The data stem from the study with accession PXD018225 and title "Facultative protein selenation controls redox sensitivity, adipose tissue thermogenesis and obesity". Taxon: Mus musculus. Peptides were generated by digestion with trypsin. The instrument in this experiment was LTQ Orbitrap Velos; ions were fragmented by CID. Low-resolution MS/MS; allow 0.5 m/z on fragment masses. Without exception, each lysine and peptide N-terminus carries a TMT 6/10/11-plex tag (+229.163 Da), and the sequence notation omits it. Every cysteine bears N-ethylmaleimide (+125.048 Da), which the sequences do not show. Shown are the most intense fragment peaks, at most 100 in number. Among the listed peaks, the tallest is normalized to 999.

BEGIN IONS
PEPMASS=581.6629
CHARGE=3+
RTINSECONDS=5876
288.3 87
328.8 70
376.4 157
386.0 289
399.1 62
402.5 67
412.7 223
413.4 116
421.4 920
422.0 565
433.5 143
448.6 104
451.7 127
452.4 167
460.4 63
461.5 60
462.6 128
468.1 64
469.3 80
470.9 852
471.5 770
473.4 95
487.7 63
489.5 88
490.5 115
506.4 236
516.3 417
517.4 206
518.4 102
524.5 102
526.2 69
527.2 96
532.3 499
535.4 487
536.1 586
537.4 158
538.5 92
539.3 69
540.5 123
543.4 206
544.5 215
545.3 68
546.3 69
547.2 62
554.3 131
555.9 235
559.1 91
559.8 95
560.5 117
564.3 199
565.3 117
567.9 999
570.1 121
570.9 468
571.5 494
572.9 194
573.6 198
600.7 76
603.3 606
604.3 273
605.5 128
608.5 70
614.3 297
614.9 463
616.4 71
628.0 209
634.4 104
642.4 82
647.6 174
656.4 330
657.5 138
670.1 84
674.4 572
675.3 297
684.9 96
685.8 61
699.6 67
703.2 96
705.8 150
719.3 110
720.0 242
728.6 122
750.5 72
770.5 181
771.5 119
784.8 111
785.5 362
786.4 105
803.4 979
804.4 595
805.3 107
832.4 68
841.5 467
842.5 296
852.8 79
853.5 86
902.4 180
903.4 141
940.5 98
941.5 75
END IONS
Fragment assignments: y2+ +IR at 288.3; y3+ +C at 516.3; y4+ +S at 603.3; y5+ +A at 674.4; y6+ +E at 803.4; y7+ +V at 902.4; y7++ at 451.7; y9++ +NA at 544.5; b3+ +SLL at 543.4; b4+ +I at 656.4; b5+ +N at 770.5; b6+ +A at 841.5; b6++ at 421.4; b7+ +V at 940.5; b7++ at 470.9; b8++ +E at 535.4; b9++ +A at 570.9; b11++ +SC at 728.6; y4+ M+1 at 604.3; y5+ M+1 at 675.3; y6+ M+1 at 804.4; b6+ M+1 at 842.5; b7+ M+1 at 941.5
Assignment: SLLINAVEASCIR
Estimated probability: 0.99
Molecular formula: C73[13C]4H132N19[15N]O23S
Calculated mass: 1741.9599 Da
Mass error: +4.0 ppm
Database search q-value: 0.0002
Neutral mass: 1741.967 Da